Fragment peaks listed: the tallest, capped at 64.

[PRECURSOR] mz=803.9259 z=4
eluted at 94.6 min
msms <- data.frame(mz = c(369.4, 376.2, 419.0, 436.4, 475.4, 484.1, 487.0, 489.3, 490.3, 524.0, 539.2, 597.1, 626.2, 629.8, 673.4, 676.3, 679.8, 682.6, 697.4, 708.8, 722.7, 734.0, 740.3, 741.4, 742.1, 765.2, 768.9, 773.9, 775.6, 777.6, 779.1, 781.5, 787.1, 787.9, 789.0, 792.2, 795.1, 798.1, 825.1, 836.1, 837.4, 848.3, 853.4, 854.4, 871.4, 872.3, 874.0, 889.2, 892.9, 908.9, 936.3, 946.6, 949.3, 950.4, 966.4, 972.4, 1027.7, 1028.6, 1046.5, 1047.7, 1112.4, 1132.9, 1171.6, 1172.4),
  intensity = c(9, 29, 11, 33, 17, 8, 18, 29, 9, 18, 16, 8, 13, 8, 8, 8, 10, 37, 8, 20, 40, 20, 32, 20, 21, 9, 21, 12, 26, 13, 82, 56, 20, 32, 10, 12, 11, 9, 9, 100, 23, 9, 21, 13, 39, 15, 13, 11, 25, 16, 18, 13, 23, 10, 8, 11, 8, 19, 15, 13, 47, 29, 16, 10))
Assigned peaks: 376.2: y1 | 436.4: y6²⁺ | 489.3: y2 | 490.3: y2 isotope | 676.3: b4 | 773.9: y12²⁺ | 848.3: b6 | 871.4: y6 | 872.3: y6 isotope | 874.0: y14²⁺ | 949.3: b7 | 950.4: b7 isotope | 972.4: y7 | 1027.7: b16²⁺ | 1046.5: b8 | 1171.6: b19²⁺
Best hit: (tmt)-EFAVTATPEQYSLC(cam)EVSVTPEGVIK(tmt) (very strong, 99%)
Molecular formula: C138[13C]8H232N30[15N]2O46S | Calculated mass: 3211.6728 Da | Error: +0.5 ppm | Share of listed intensity explained: 22% | Bond coverage: 11 of 24 | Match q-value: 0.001 | Species: Mus musculus | Observed mass: 3211.674 Da | Order not shown by the fragments: E1-V4, T5-A6, E9-Y11, S12-L13, C14-V16, S17-V18, P20-V23

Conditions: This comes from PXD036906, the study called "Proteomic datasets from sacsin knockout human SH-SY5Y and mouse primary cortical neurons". The sample originates from Mus musculus. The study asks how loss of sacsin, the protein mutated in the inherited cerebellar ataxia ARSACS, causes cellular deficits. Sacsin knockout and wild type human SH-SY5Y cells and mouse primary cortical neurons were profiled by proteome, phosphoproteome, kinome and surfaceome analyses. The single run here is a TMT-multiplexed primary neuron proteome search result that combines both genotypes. The protein sample was treated with trypsin for digestion. Fragmented by CID. Fragment tolerance: 0.5 m/z.